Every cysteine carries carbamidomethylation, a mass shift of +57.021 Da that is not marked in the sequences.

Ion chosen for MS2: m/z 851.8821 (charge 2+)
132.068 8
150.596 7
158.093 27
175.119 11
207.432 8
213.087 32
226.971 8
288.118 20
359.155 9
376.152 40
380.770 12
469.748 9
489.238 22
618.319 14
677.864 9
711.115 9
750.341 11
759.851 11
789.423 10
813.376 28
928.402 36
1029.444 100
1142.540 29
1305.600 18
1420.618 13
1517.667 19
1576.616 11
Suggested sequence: NAPDYLTDTAESSYR (very high)
PTMs: none; Calculated mass: 1701.7482 Da; Precursor mass error: +0.8 ppm; Intensity explained: 76%; Bonds covered: 8 of 14; Observed mass: 1701.750 Da; Residues whose order the peaks leave open: N1-A2, T9-Y14
Interpreted peaks: a2 at 158.093, y1 at 175.119, PD internal at 213.087, DTA internal at 288.118, PDY internal at 376.152, PDYL internal at 489.238, y13-H2O^2+ at 750.341, y7 at 813.376, y8 at 928.402, y9 at 1029.444, y10 at 1142.540, y11 at 1305.600, y12 at 1420.618, y13 at 1517.667

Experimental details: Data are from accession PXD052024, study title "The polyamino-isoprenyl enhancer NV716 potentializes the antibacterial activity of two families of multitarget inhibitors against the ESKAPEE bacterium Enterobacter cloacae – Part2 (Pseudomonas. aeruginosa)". This sample is of Pseudomonas aeruginosa BWHPSA046 origin. Recorded for this sample: strain: PAO1; material: total cell lysate; extract: streptavidin enrichment of desthiobiotin-clicked proteins. Proteins were cut into peptides with trypsin. Acquired on Q Exactive Plus. Note that fragments of known charge are reported as if singly charged.